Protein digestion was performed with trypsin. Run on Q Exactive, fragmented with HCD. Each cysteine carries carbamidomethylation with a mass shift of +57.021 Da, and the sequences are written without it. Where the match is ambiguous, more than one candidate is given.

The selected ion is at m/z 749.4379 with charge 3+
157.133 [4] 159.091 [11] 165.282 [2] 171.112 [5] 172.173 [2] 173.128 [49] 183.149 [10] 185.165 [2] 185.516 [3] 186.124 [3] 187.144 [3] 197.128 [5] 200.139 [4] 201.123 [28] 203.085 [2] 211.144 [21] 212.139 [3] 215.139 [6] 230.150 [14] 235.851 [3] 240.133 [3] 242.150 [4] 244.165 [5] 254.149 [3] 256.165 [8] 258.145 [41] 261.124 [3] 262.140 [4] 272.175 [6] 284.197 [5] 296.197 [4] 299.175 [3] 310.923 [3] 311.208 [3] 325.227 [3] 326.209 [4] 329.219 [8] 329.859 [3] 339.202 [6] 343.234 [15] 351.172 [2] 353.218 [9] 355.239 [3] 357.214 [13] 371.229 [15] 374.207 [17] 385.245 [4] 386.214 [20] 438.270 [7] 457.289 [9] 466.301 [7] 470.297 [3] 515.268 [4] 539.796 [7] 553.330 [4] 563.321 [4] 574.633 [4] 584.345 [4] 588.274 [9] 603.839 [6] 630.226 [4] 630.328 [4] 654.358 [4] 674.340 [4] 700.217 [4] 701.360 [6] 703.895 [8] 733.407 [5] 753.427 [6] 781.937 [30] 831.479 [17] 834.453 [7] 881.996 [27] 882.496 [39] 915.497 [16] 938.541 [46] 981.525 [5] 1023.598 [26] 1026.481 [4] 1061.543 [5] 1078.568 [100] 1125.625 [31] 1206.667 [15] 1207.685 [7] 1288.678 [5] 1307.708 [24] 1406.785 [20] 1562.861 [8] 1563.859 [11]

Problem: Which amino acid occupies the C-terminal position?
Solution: R = arginine.

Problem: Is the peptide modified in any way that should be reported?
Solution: No modification to report.

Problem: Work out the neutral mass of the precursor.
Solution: The value is 2245.292 Da, the product of (m/z − 1.00728) and 3.

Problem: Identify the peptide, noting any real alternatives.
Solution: {"SLGILTVGVVTKPFTFEGKPR": "very high"}

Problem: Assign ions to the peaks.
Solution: 1078.568 (y9+), 173.128 (a2+), 938.541 (y17++), 258.145 (b3+), 882.496 (y16++ iso1), 781.937 (y14++), 201.123 (b2+), 881.996 (y16++), 1023.598 (y19++), 1307.708 (y11+), 1406.785 (y12+), 831.479 (y15++), 915.497 (b18-NH3++), 371.229 (b4+), 1206.667 (y10+), 343.234 (a4+), 230.150 (a3+), 357.214 (int(TVGV)), 1563.859 (y14+ iso1), 457.289 (y4+), 353.218 (b4-H2O+), 256.165 (int(VGV)), 703.895 (y12++), 329.219 (int(VTK)), 1562.861 (y14+), 834.453 (y7+), 466.301 (b5-H2O+), 539.796 (y9++), 603.839 (y10++), 215.139 (int(LT)), 753.427 (y13++), 272.175 (y2+), 733.407 (y6+), 171.112 (int(LG)), 284.197 (int(LGI)), 981.525 (y8+), 197.128 (int(LT-H2O)), 1061.543 (y9-NH3+), 654.358 (y11++), 385.245 (int(GILT)), 311.208 (int(VTK-H2O)), 240.133 (b3-H2O+), 187.144 (int(LT-CO)), 186.124 (int(GK))

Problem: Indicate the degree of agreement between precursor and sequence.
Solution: Theoretical m/z 749.4351; mass error +3.8 ppm.